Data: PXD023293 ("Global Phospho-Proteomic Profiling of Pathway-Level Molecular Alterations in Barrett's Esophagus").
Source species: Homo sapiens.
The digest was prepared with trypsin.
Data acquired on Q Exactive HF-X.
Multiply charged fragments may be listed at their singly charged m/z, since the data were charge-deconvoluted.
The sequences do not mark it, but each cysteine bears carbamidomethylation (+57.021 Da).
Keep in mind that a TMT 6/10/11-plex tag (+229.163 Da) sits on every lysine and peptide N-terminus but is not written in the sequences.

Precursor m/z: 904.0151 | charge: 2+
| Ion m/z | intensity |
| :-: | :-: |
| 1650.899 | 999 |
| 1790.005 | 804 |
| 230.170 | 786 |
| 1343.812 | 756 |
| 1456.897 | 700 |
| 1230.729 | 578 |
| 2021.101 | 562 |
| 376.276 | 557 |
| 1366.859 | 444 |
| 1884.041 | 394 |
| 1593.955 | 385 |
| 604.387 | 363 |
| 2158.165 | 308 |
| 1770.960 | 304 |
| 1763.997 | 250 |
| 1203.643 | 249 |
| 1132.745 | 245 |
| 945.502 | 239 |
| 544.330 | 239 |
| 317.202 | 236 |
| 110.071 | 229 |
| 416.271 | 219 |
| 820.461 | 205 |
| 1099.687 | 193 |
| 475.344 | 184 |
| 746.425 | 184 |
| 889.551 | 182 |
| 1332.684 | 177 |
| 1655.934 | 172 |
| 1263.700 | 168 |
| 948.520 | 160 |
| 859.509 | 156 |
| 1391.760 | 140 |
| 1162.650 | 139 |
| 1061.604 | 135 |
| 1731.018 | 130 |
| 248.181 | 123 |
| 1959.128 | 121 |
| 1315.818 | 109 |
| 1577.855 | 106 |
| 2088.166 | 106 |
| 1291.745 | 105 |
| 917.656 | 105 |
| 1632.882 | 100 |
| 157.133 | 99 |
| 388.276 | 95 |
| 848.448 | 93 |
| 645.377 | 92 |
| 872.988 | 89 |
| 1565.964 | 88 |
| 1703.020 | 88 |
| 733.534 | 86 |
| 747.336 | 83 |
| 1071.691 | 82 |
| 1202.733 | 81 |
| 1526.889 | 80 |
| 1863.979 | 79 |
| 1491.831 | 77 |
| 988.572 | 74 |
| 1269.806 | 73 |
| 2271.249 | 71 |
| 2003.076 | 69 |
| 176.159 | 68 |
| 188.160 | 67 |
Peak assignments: y1+ +K 376.276; y2+ +V 475.344; y3+ +E 604.387; y5+ +TD 820.461; y6+ +Q 948.520; y7+ +L 1061.604; y8+ +T 1162.650; y9+ +T 1263.700; y10+ +Q 1391.760; b1+ +S 317.202; b2+ +V 416.271; b3+ +Q 544.330; b4+ +T 645.377; b5+ +T 746.425; b6+ +L 859.509; b9+ +QTD 1203.643; b10+ +E 1332.684; a2+ 388.276; intact tag 230.170
Best match: SVQTTLQTDEVK
Est. probability: 99%
Could also be: none
Formula: C72[13C]8H137N17[15N]2O27 | Theoretical neutral mass: 1806.0140 Da | Matched intensity: 31% | Backbone bonds with an ion: 10 of 11 | Measured neutral mass: 1806.016 Da